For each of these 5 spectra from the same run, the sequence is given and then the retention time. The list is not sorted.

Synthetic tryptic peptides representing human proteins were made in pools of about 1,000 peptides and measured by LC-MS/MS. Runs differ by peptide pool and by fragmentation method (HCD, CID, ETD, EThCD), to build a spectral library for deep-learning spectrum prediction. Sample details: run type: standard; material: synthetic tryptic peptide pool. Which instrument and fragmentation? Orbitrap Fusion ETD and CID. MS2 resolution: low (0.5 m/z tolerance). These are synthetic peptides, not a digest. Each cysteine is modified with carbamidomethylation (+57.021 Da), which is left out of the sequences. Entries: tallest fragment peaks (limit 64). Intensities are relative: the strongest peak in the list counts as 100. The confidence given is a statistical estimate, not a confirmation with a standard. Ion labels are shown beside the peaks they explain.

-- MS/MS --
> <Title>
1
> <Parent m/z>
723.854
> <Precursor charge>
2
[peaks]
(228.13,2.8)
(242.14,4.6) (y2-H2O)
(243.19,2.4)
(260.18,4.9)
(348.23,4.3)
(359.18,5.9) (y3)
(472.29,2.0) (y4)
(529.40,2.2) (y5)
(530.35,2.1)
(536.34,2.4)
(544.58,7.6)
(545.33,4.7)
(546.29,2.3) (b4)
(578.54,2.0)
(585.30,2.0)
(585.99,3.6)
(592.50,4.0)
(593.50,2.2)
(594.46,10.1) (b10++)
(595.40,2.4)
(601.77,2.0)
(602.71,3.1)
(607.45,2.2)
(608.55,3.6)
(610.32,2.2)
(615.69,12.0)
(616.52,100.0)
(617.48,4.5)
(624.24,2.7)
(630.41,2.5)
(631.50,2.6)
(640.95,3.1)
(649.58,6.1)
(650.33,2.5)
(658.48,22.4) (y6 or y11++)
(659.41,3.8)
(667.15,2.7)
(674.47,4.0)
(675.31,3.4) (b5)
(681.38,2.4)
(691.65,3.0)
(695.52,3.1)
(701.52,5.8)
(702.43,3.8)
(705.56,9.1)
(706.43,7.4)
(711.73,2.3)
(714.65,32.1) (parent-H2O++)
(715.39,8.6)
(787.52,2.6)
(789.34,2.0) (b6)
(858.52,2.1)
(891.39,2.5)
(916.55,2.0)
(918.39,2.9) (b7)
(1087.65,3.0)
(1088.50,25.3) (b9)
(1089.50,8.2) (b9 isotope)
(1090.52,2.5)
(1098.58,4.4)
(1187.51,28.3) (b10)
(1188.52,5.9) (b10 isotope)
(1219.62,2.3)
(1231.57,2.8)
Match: MREEENEGIVQL
Estimated confidence: almost certain, 99%
Elution time: 37.6 minutes

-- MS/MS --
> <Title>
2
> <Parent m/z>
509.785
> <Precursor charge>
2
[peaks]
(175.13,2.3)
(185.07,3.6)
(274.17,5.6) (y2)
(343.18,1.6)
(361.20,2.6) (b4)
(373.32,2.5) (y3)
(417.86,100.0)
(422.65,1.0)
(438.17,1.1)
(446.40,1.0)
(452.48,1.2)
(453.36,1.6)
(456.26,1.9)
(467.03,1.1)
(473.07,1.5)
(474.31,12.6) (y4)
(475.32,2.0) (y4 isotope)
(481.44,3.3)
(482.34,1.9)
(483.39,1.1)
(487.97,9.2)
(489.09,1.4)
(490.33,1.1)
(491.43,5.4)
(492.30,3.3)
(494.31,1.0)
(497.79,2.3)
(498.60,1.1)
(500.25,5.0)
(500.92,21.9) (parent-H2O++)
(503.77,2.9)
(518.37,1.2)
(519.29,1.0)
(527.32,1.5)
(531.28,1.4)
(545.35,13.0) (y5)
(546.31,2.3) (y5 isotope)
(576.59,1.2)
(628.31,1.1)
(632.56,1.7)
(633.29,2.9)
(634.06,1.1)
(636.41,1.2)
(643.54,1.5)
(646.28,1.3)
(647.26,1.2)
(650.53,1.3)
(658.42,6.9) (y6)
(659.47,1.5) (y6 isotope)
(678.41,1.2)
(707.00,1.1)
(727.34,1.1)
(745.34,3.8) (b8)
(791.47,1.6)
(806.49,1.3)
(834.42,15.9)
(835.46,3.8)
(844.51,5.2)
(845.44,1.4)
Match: SSGELATVVR
Estimated confidence: almost certain, 99%
Elution time: 28.1 minutes

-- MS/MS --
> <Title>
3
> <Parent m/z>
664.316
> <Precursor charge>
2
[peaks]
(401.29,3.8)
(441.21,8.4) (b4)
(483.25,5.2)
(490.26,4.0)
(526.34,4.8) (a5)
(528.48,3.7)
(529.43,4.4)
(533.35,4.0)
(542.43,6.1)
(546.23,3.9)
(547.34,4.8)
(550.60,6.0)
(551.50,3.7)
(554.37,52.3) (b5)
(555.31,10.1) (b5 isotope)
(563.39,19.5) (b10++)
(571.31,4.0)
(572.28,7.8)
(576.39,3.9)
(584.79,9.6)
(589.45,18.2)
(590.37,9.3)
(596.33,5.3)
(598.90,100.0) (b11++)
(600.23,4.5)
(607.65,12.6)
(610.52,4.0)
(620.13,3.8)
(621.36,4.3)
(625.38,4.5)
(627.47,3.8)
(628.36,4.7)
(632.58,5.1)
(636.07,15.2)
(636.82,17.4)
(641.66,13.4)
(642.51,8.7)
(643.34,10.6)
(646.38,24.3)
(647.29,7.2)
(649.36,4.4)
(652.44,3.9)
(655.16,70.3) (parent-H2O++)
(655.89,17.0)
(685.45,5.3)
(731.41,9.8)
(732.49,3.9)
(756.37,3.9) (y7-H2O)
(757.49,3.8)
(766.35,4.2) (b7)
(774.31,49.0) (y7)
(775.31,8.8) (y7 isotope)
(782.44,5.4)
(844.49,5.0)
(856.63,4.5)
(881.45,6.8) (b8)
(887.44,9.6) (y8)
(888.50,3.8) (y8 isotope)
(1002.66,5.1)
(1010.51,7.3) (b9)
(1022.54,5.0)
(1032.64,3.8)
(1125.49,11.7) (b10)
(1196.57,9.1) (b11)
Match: FHGVLPDDEDAL
Estimated confidence: almost certain, 99%
Elution time: 41.9 minutes

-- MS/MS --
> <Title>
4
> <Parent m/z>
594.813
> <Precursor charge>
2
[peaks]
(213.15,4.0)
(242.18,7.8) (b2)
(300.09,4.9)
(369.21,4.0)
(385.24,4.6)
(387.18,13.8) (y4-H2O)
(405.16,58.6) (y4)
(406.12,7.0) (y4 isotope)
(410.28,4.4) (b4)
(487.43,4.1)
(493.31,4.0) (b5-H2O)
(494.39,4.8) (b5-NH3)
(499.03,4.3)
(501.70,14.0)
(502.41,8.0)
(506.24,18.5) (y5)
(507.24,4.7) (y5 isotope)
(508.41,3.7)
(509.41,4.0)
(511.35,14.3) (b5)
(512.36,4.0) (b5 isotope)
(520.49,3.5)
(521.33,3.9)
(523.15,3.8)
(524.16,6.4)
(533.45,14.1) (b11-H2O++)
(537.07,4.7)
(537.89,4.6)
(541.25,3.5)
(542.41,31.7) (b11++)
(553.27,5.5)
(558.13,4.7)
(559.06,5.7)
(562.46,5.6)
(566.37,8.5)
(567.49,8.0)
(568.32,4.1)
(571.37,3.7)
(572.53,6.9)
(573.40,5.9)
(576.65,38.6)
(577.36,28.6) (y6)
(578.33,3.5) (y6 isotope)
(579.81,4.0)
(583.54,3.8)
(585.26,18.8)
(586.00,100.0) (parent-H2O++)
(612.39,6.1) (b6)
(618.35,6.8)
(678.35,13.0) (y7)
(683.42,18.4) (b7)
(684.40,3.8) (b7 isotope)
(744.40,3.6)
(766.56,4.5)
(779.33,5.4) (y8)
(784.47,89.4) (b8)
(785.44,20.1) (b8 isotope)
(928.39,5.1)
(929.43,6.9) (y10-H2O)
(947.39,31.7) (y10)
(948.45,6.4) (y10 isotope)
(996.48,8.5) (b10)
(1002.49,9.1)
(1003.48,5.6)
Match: KLPATTATPDSS
Estimated confidence: almost certain, 99%
Elution time: 20.6 minutes

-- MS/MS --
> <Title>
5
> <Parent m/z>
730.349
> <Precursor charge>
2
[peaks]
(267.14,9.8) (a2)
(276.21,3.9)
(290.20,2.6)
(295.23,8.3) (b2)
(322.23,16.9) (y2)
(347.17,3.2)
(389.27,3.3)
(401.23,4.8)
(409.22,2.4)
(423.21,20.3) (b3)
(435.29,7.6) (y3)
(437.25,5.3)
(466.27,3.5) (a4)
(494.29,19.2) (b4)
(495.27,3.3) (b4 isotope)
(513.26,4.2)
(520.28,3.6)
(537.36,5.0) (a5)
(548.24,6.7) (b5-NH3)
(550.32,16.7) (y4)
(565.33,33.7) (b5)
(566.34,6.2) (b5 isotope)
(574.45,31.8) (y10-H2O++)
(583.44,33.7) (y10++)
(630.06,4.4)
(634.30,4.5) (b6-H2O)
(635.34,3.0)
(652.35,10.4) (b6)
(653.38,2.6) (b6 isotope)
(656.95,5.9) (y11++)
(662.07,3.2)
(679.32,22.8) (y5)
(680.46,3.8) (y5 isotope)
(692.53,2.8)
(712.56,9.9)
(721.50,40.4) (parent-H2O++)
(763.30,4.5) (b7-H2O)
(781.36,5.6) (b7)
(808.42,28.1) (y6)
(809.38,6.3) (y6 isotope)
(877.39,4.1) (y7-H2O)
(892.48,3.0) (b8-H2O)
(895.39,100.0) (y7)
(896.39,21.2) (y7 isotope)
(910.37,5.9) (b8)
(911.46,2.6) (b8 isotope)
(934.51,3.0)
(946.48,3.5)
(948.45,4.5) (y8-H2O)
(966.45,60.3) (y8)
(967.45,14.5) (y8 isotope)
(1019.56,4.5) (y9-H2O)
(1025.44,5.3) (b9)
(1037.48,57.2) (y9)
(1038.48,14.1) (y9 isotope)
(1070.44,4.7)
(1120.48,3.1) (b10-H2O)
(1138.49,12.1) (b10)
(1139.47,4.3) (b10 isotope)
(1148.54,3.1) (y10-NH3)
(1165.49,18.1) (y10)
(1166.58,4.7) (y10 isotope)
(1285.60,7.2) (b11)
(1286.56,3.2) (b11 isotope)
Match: FFQAASEEDIFR
Estimated confidence: almost certain, 99%
Elution time: 43.8 minutes